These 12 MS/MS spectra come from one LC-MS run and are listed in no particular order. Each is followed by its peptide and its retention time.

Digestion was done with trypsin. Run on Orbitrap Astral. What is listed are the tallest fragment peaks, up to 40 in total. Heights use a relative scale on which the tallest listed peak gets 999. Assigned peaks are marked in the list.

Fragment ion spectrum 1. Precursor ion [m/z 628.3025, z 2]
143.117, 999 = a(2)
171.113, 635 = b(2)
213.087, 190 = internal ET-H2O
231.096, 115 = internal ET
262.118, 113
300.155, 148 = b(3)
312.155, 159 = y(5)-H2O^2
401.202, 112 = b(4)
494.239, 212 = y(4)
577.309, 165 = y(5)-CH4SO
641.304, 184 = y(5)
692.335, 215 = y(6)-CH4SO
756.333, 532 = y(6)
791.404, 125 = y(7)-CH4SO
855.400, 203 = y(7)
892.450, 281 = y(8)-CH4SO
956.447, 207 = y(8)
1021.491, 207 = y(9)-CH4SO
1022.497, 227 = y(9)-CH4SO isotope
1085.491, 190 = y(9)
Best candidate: AVETVDFM(+15.99)TAR [firm, 99%]
Recorded at 19.7 min

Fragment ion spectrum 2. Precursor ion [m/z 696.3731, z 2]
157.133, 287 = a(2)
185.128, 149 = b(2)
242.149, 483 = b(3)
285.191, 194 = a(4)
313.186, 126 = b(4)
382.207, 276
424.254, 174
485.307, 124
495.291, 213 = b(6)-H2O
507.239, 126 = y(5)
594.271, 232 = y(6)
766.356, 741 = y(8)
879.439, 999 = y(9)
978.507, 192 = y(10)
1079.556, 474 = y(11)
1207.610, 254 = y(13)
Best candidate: LAGATVIATSSSDAK [firm, 99%]
Recorded at 17.9 min

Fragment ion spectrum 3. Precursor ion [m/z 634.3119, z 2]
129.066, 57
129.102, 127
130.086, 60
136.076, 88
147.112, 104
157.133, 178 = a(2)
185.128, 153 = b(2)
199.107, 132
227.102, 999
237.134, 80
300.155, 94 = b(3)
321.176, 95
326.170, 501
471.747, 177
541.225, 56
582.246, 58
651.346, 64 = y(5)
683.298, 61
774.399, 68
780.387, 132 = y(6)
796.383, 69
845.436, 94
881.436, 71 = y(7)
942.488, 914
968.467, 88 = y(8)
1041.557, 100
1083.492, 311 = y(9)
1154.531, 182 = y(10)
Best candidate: IADSTESELFR [firm, 99%]
Recorded at 22.3 min

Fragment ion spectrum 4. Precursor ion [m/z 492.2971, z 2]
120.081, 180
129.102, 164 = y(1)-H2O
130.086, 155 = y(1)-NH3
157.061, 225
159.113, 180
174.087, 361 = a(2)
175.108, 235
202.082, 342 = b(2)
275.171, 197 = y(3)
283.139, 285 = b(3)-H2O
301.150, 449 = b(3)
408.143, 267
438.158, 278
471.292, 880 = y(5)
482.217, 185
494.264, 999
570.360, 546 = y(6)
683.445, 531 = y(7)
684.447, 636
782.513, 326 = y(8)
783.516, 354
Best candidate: NSVIVPVGAK [firm, 99%]
Recorded at 19.1 min

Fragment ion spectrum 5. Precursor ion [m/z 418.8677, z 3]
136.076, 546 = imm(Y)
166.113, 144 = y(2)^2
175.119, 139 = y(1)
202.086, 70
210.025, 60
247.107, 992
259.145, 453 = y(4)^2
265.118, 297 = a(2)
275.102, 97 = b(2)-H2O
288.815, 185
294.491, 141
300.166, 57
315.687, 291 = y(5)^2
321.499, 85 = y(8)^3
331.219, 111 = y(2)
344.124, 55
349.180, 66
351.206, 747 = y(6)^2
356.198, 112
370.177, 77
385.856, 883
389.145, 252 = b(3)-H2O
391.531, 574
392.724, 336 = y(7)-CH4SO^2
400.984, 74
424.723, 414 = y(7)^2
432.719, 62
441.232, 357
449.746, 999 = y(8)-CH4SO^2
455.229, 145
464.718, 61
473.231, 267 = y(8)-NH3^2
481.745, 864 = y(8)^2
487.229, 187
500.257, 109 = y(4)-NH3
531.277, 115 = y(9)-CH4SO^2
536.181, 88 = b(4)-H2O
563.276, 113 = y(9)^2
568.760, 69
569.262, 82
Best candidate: EYNM(+15.99)ALGERR [firm, 99%]
Recorded at 12.0 min

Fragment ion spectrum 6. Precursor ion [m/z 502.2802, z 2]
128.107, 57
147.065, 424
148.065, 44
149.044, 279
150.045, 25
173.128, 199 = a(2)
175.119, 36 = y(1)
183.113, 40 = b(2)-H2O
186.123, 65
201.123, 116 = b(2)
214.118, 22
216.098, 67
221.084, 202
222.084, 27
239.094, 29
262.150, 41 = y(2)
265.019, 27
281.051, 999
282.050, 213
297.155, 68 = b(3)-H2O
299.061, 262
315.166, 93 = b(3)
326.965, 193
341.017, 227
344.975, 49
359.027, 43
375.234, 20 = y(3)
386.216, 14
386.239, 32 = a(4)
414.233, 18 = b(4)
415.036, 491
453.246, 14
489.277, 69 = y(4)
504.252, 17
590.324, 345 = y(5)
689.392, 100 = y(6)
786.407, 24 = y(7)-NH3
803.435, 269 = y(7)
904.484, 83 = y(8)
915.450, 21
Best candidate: VTNVTNLSR [firm, 99%]
Recorded at 14.8 min

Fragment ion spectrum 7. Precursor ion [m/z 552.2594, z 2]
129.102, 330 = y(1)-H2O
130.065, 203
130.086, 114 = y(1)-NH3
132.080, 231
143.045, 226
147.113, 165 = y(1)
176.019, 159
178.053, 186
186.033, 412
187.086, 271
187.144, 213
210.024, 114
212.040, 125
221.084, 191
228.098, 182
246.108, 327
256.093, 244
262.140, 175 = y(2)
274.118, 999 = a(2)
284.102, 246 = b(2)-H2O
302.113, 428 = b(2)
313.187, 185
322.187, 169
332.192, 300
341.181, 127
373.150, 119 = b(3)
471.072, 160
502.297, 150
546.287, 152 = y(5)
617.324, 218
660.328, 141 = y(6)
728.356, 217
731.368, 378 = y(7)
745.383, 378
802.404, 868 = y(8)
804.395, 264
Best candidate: DWAANQGVDK [firm, 99%]
Recorded at 14.9 min

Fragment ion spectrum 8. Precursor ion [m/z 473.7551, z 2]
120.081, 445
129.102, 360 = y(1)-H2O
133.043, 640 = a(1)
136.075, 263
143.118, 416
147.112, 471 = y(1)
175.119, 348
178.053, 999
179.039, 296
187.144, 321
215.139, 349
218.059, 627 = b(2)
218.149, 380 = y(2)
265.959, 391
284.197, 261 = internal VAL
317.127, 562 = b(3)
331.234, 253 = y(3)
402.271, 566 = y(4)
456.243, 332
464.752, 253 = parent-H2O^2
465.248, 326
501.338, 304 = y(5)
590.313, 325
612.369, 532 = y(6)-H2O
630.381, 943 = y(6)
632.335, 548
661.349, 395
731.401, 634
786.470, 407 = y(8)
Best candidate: C(+57.02)GVEVALAK [firm, 99%]
Recorded at 18.8 min

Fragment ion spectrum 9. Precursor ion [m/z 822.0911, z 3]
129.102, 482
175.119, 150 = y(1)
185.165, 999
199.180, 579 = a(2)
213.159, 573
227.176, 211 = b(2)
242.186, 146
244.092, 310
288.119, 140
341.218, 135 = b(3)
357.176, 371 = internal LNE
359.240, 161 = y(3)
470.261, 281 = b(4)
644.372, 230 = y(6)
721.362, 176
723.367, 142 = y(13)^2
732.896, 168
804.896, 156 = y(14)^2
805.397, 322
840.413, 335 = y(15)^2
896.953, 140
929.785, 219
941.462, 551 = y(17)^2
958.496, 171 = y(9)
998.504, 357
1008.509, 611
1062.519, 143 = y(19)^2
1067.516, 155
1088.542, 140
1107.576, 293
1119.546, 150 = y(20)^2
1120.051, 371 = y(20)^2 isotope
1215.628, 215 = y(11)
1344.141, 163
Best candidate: LLNEITTAYTEKEDQAGIDALR [firm, 99%]
Recorded at 26.8 min

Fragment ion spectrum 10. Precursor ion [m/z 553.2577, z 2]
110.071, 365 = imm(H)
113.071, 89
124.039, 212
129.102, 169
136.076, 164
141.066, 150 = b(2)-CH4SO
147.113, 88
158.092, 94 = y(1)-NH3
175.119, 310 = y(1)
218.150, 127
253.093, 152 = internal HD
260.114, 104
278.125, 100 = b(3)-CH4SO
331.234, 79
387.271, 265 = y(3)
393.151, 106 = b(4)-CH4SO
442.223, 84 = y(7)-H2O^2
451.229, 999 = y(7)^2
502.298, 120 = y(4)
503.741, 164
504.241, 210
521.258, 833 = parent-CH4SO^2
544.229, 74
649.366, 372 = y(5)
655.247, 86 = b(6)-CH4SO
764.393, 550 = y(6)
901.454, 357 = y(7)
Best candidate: GM(+15.99)HDFDVLR [firm, 99%]
Recorded at 19.8 min

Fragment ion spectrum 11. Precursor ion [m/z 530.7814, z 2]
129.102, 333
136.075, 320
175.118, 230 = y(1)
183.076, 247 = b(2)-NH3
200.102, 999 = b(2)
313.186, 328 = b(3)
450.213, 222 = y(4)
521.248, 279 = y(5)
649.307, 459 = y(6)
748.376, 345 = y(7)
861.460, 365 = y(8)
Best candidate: AQIVQAGM(+15.99)AR [firm, 99%]
Recorded at 12.5 min

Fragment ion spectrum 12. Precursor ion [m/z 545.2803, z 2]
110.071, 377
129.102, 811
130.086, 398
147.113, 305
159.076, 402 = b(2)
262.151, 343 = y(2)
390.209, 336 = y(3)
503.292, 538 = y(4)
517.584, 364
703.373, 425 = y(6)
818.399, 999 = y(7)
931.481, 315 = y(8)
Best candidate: ASLDEALQSR [firm, 99%]
Recorded at 18.9 min